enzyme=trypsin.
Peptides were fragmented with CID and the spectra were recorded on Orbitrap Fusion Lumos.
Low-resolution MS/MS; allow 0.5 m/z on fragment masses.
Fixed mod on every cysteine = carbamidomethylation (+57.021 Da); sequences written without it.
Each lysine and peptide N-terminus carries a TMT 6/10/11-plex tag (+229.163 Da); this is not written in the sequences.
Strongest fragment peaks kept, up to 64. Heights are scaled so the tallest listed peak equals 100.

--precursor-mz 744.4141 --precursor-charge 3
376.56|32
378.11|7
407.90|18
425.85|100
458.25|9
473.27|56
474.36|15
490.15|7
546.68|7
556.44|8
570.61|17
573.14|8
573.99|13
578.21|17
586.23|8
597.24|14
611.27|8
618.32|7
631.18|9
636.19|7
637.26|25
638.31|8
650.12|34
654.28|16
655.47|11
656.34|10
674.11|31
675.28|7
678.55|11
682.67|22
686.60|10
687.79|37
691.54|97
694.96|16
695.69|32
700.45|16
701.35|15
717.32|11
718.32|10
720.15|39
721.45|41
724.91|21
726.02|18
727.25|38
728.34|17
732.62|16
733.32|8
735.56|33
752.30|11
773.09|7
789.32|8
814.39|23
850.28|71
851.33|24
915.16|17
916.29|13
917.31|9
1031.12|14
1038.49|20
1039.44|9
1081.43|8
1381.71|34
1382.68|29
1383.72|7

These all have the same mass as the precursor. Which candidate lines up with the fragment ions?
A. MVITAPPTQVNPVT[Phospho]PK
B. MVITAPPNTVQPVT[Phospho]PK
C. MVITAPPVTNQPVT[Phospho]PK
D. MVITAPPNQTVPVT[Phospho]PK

Choice C (MVITAPPVTNQPVT[Phospho]PK).

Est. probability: 0.99
Peak annotations:
473.27,y2+
654.28,y3+
850.28,y5+
425.85,y5++
490.15,y6++
546.68,y7++
597.24,y8++
695.69,y10++
573.14,b3+
674.11,b4+
1038.49,b8+
570.61,b9++
1381.71,b11+
691.54,b11++
789.32,b13++
636.19,y3-H2O+
637.26,y3-NH3+
752.30,y5-H3PO4+
618.32,b10-H2O++
814.39,a6+
474.36,y2+ iso1
638.31,y3-NH3+ iso1
675.28,b4+ iso1
851.33,y5+ iso1
1039.44,b8+ iso1
1382.68,b11+ iso1